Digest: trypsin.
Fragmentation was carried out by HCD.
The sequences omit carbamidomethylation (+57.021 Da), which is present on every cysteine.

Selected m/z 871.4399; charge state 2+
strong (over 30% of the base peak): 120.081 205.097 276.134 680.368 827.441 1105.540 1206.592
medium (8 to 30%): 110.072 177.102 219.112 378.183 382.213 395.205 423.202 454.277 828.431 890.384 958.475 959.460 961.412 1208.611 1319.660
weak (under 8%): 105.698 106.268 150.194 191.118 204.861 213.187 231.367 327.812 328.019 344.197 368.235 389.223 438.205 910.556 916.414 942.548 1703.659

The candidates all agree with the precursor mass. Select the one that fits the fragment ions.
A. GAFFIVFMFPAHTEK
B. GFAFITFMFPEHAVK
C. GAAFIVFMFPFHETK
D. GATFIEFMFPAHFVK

Final answer: B, GFAFITFMFPEHAVK.

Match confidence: 99%
Peak annotations:
mz,ion
454.277,y_4
680.368,y_6
827.441,y_7
958.475,y_8
1105.540,y_9
1206.592,y_10
1319.660,y_11
205.097,b_2
276.134,b_3
423.202,b_4
177.102,a_2
395.205,a_4
191.118,internal FA-28
219.112,internal FA
110.072,immonium H
120.081,immonium F